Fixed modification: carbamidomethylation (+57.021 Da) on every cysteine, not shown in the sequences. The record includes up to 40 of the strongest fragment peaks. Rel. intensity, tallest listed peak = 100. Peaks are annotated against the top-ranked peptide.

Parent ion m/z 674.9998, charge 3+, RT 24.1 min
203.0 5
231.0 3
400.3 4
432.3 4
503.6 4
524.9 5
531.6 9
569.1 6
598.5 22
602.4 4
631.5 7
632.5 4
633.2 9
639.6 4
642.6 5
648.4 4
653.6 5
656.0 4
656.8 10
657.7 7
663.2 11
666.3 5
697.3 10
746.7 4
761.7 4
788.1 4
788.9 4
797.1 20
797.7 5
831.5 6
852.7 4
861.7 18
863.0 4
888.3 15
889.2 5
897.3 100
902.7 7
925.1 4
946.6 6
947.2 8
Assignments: y3 at 432.3; y4 at 531.6; y16^3 at 598.5; y5 at 602.4; b6 at 631.5; y11^2 at 633.2; y12^2 at 697.3; y13^2 at 761.7; y7 at 831.5; y15^2 at 861.7; y16-H2O^2 at 888.3; y16^2 at 897.3; y8 at 902.7; b17^2 at 925.1; y17^2 at 946.6
Proposed sequence: MVAEAEKYAQADNAVKER
Chance of being right: 99%
Modifications: none; Precursor error: -3.2 ppm; Explained intensity: 61%; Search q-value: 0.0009

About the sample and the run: Conditions of this sample: organism: Thraustochytrium sp; strain: ATCC 26185; material: cells; treatment: NaCl 0 g/L. Enzyme: trypsin. The spectra were recorded with CID fragmentation. MS2 resolution: low (0.5 m/z tolerance).